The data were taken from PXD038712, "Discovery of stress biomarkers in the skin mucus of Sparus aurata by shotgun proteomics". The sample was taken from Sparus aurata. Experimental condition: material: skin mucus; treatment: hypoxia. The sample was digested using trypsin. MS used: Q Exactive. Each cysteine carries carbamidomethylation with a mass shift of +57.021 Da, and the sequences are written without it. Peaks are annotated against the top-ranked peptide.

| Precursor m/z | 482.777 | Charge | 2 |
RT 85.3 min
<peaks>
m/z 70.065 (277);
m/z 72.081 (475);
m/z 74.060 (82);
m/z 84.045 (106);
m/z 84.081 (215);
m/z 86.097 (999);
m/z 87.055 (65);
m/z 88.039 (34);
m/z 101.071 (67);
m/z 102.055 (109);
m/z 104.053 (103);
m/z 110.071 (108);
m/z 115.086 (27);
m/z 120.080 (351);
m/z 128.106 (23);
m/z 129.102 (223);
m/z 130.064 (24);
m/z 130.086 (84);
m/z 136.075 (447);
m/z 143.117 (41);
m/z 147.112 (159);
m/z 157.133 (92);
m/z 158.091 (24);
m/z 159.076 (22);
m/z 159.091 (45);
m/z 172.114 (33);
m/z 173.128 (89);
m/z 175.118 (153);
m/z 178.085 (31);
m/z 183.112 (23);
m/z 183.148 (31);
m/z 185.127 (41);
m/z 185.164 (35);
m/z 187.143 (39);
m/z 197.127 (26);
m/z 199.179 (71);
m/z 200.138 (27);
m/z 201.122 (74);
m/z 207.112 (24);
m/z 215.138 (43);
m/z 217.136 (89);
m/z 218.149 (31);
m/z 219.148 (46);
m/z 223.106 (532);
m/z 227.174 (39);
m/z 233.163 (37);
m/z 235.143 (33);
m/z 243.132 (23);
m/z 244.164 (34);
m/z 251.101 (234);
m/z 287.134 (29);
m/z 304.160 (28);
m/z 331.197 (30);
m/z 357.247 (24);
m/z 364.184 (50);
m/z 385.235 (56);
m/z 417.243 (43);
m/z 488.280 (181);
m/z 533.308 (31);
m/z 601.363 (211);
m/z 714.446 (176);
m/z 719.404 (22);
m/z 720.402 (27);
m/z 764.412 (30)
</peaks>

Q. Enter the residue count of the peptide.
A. Residue count: 8.

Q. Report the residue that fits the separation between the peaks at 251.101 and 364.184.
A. The two peaks differ by 113.083; this matches leucine or isoleucine (L/I), residue mass 113.084.

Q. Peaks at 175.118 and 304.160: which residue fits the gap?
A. A difference of 129.042 is observed; it matches glutamate (E), residue mass 129.043.

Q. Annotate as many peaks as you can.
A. 86.10 is L/I immonium | 223.11 is a2 | 136.08 is Y immonium | 251.10 is b2 | 601.36 is y5 | 488.28 is y4 | 714.45 is y6 | 175.12 is y1 | 102.06 is E immonium | 84.05 is E-H2O immonium | 157.13 is LA-CO internal | 199.18 is LL-CO internal | 364.18 is b3 | 215.14 is LE-CO internal | 417.24 is y3 | 185.13 is LA internal | 227.17 is LL internal | 287.13 is y2-NH3 | 304.16 is y2 | 158.09 is y1-NH3 | 243.13 is LE internal

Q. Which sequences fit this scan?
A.
1) SYLLALER	confident